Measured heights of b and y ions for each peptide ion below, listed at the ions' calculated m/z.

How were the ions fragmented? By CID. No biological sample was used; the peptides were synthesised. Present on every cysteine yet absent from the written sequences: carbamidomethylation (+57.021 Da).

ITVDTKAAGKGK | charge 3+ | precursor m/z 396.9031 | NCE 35
* [215.14,11] = b2
* [266.17,2] = y6^2+
* [380.74,22] = y8^2+
* [389.25,1] = y4
* [429.23,8] = b4
* [438.25,9] = y9^2+
* [487.79,100] = y10^2+
* [530.28,3] = b5
* [531.32,3] = y6
* [538.31,27] = y11^2+

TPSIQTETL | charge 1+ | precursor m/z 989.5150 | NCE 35
* [399.22,11] = b4
* [463.24,4] = y4
* [527.28,50] = b5
* [591.30,26] = y5
* [628.33,27] = b6
* [704.38,19] = y6
* [757.37,100] = b7
* [791.41,2] = y7
* [858.42,77] = b8
* [888.47,10] = y8

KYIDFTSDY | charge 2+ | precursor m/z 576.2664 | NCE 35
* [182.08,28] = y1
* [292.17,4] = b2
* [297.11,33] = y2
* [384.14,23] = y3
* [405.25,48] = b3
* [485.19,67] = y4
* [520.28,25] = b4
* [632.26,19] = y5
* [667.34,75] = b5
* [747.28,36] = y6
* [768.39,52] = b6
* [855.42,41] = b7
* [860.37,6] = y7
* [970.45,100] = b8

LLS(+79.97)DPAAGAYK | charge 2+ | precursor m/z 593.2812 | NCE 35
* [227.18,31] = b2
* [310.18,13] = y2
* [381.21,4] = y3
* [394.17,15] = b3
* [438.23,29] = y4
* [480.20,1] = y9^2+
* [509.27,46] = y5
* [536.74,17] = y10^2+
* [580.31,6] = y6
* [677.36,100] = y7
* [748.33,3] = b7
* [792.39,26] = y8
* [805.35,1] = b8
* [876.39,4] = b9
* [959.39,89] = y9
* [1039.45,4] = b10
* [1072.47,4] = y10

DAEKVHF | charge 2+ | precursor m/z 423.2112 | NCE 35
* [166.09,35] = y1
* [187.07,37] = b2
* [265.66,2] = y4^2+
* [303.15,25] = y2
* [316.11,11] = b3
* [330.18,14] = y5^2+
* [340.67,95] = b6^2+
* [365.70,100] = y6^2+
* [402.21,26] = y3
* [444.21,5] = b4
* [530.31,44] = y4
* [543.28,14] = b5
* [659.35,57] = y5
* [680.34,59] = b6
* [730.39,2] = y6

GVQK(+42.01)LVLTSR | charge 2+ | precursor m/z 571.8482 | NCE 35
* [175.12,5] = y1
* [262.15,29] = y2
* [285.16,5] = b3
* [363.20,100] = y3
* [441.28,1] = b8^2+
* [455.26,17] = b4
* [476.28,83] = y4
* [484.79,7] = b9^2+
* [493.80,57] = y8^2+
* [667.41,68] = b6
* [688.44,23] = y6
* [780.50,97] = b7
* [858.54,18] = y7
* [881.55,39] = b8
* [968.58,6] = b9
* [986.60,4] = y8

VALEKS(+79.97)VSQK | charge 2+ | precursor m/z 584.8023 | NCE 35
* [171.11,3] = b2
* [271.17,4] = b5^2+
* [275.17,8] = y2
* [284.20,12] = b3
* [314.64,10] = y5^2+
* [362.20,49] = y3
* [378.69,4] = y6^2+
* [404.20,6] = b7^2+
* [413.24,23] = b4
* [443.21,5] = y7^2+
* [447.72,1] = b8^2+
* [461.27,40] = y4
* [499.75,100] = y8^2+
* [511.75,12] = b9^2+
* [535.27,91] = y9^2+
* [541.33,29] = b5
* [628.27,18] = y5
* [708.33,6] = b6
* [756.37,18] = y6
* [807.40,4] = b7
* [885.41,11] = y7
* [894.43,7] = b8
* [998.49,12] = y8
* [1022.49,14] = b9